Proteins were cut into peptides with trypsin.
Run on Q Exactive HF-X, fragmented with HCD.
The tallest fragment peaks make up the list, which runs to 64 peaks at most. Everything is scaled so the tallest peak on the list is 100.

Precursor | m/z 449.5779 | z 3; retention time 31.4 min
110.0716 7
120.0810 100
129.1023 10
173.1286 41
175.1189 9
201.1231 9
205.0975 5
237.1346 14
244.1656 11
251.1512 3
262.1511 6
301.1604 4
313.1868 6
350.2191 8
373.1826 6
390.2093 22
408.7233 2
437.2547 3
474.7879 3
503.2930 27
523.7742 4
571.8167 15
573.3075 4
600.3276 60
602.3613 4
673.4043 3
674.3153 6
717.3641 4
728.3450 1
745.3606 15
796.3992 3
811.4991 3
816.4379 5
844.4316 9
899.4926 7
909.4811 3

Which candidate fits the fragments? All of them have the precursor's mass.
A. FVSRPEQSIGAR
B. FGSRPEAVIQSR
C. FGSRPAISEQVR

B - FGSRPEAVIQSR. Match counts for b and y ions: 4 for A, 13 for B and 7 for C.

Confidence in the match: 99%
Explained peaks: 120.0810 (imm(F)); 175.1189 (y(1)); 205.0975 (b(2)); 262.1511 (y(2)); 301.1604 (int. GSR); 373.1826 (b(7)++); 390.2093 (y(3)); 503.2930 (y(4)); 571.8167 (y(10)++); 600.3276 (y(11)++); 602.3613 (y(5)); 673.4043 (y(6)); 717.3641 (a(7)); 745.3606 (b(7)); 816.4379 (a(8)); 844.4316 (b(8)); 899.4926 (y(8))